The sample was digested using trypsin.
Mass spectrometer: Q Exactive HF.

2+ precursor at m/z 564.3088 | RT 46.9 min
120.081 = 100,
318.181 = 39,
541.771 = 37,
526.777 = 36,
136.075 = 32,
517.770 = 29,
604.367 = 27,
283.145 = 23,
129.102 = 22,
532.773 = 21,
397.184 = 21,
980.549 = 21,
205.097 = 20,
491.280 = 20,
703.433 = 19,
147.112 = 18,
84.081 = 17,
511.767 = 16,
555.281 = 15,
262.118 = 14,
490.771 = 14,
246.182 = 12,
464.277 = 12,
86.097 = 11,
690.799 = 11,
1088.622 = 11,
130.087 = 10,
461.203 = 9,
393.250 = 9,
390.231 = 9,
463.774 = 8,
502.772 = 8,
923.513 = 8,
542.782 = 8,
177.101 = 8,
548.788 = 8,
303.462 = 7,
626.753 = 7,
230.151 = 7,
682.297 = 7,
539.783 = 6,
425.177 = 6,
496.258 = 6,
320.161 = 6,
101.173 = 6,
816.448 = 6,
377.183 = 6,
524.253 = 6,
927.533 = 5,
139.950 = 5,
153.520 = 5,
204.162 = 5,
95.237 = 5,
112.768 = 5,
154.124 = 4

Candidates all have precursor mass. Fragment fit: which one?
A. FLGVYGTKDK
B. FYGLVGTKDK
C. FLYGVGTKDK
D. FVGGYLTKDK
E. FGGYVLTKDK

FGGYVLTKDK, candidate E. Count the b and y ions that match: 6 for A, 5 for B, 5 for C, 7 for D and 12 for E.

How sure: high, 99%
Peak assignments:
147.112 → y1+
390.231 → y3+
491.280 → y4+
604.367 → y5+
703.433 → y6+
923.513 → y8+
980.549 → y9+
490.771 → y9++
205.097 → b2+
262.118 → b3+
425.177 → b4+
524.253 → b5+
129.102 → y1-H2O+
130.087 → y1-NH3+
177.101 → a2+
397.184 → a4+
230.151 → internal TK
320.161 → internal GYV
377.183 → internal GGYV
84.081 → imm(K-NH3)
86.097 → imm(L/I)
120.081 → imm(F)
136.075 → imm(Y)